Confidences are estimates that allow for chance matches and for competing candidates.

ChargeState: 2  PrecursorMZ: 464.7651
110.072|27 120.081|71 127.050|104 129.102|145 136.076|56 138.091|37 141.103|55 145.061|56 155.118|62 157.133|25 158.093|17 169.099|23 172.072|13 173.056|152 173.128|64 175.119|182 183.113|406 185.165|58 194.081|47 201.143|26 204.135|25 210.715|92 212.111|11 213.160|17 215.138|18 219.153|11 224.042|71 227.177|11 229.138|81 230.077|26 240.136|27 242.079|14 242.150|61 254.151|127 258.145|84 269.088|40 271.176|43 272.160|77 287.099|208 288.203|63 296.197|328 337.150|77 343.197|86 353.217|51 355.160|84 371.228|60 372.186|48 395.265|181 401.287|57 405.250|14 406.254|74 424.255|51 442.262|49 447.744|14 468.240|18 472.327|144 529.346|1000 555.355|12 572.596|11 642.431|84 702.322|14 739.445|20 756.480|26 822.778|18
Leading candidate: GDNIGALLR (99%)
Theoretical neutral mass: 927.5138 Da
Protein match: Elongation factor Tu (tuf, P33166)
Protein's organism: Bacillus subtilis
Identified fragments:
110.072|27(?) 120.081|71(?) 127.050|104(?) 129.102|145(?) 136.076|56(?) 138.091|37(?) 141.103|55(?) 145.061|56(a2+) 155.118|62(?) 157.133|25(?) 158.093|17(y1-NH3+) 169.099|23(?) 172.072|13(?) 173.056|152(b2+) 173.128|64(?) 175.119|182(y1+) 183.113|406(?) 185.165|58(?) 194.081|47(?) 201.143|26(?) 204.135|25(?) 210.715|92(?) 212.111|11(?) 213.160|17(?) 215.138|18(?) 219.153|11(?) 224.042|71(?) 227.177|11(?) 229.138|81(?) 230.077|26(?) 240.136|27(?) 242.079|14(?) 242.150|61(int IGA) 254.151|127(?) 258.145|84(?) 269.088|40(b3-H2O+) 271.176|43(y2-NH3+) 272.160|77(?) 287.099|208(b3+) 288.203|63(y2+) 296.197|328(?) 337.150|77(?) 343.197|86(?) 353.217|51(?) 355.160|84(?) 371.228|60(?) 372.186|48(?) 395.265|181(?) 401.287|57(y3+) 405.250|14(?) 406.254|74(?) 424.255|51(?) 442.262|49(?) 447.744|14(?) 468.240|18(?) 472.327|144(y4+) 529.346|1000(y5+) 555.355|12(?) 572.596|11(?) 642.431|84(y6+) 702.322|14(?) 739.445|20(y7-NH3+) 756.480|26(y7+) 822.778|18(?)

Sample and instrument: Sample origin: Bacillus subtilis subsp. subtilis str. 168. Conditions of this sample: strain: 168. Enzymatic digestion was performed using trypsin. Source instrument: Q Exactive.